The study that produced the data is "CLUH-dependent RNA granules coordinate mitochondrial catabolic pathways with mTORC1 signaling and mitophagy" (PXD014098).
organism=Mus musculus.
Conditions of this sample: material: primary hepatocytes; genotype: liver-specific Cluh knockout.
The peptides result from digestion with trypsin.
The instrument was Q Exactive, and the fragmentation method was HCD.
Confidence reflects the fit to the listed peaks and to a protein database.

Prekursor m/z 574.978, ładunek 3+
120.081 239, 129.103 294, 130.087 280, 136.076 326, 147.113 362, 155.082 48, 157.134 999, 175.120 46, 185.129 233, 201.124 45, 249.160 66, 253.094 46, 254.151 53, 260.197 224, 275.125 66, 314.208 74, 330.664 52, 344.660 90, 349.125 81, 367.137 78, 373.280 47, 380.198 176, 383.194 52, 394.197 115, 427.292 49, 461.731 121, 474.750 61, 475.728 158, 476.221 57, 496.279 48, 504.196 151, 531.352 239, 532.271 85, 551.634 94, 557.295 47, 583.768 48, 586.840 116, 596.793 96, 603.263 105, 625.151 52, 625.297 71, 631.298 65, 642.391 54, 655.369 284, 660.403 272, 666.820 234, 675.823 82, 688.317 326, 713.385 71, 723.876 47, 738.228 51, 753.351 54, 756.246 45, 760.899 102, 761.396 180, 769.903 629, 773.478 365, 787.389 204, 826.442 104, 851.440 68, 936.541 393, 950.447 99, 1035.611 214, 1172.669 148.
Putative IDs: {"ALNDHHVYLEGTLLK": "near certain"}
Modified residues: none
Formula: C78H123N21O23
Calculated monoisotopic mass: 1721.9101 Da
Explained intensity: 76%
Bond coverage: 13 of 14
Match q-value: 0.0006
From protein: Fructose-bisphosphate aldolase B (Aldob, Q91Y97)
Taxon: Mus musculus
Measured neutral mass: 1721.912 Da
Ion assignments: y(1)-18 129.103; y(1)-17 130.087; Y immonium 136.076; y(1) 147.113; a(2) 157.134; b(2) 185.129; internal DH 253.094; y(2) 260.197; internal HH 275.125; b(6)^2+ 344.660; internal NDH 367.137; y(3) 373.280; b(7)^2+ 394.197; b(8)^2+ 475.728; internal NDHH 504.196; y(5) 531.352; b(9)^2+ 532.271; y(10)^2+ 586.840; b(10)^2+ 596.793; b(11)^2+ 625.297; y(11)^2+ 655.369; b(12)-18^2+ 666.820; b(12)^2+ 675.823; b(6) 688.317; y(13)-18^2+ 760.899; y(13)-17^2+ 761.396; y(13)^2+ 769.903; y(7) 773.478; b(7) 787.389; y(14)^2+ 826.442; y(8) 936.541; b(8) 950.447; y(9) 1035.611; y(10) 1172.669